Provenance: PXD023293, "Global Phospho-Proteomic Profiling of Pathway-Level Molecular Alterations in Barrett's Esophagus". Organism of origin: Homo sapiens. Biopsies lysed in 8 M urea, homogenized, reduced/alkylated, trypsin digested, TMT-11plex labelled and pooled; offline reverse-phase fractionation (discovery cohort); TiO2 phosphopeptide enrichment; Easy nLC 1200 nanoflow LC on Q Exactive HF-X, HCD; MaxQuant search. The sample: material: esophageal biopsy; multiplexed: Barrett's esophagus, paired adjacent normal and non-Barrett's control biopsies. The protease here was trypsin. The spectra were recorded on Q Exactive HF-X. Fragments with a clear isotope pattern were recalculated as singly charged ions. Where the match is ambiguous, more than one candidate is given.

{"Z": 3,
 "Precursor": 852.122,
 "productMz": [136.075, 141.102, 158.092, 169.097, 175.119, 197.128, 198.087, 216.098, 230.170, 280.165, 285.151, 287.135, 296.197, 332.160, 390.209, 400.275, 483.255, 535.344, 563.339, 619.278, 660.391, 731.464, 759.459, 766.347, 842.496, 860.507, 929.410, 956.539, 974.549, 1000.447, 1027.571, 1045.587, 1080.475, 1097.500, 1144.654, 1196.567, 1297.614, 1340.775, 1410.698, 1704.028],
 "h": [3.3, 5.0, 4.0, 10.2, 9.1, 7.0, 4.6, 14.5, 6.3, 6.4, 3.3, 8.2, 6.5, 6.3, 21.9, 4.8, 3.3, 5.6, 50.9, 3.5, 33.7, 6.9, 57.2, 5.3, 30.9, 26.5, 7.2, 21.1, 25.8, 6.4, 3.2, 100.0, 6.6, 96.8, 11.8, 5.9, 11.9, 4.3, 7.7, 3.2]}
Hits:
1) [TMT6plex]-LGYPVTNAVITVPAYFNDSQR - 99%
PTMs: a TMT 6/10/11-plex tag on the N-terminus
Molecular formula: C114[13C]4H181N28[15N]O34
Source protein: Heat shock 70 kDa protein 1A (HSPA1A, P0DMV8)
Observed mass: 2553.344 Da
Termini: one end was not made by the enzyme
Residues the ladder does not order: L1-G2, N17-D18, S19-Q20
Interpreted peaks:
* 1045.587 = b8
* 1097.500 = y9
* 759.459 = b5
* 563.339 = b3
* 660.391 = b4
* 842.496 = b6-H2O
* 860.507 = b6
* 974.549 = b7
* 390.209 = y3
* 956.539 = b7-H2O
* 216.098 = int TN
* 1297.614 = y11
* 1144.654 = b9
* 169.097 = int PA
* 175.119 = y1
* 287.135 = int TNA
* 1410.698 = y12
* 929.410 = y7
* 197.128 = int PV
* 731.464 = a5
* 1080.475 = y9-NH3
* 1000.447 = y8
* 332.160 = int PAY
* 230.170 = tag ion
* 1196.567 = y10
* 535.344 = a3
* 766.347 = y6
* 141.102 = int PA-CO
* 400.275 = b2
* 198.087 = int TN-H2O
* 1340.775 = b11-H2O
* 158.092 = y1-NH3
* 619.278 = y5
* 483.255 = int PVTNA
* 136.075 = immonium Y
* 1027.571 = b8-H2O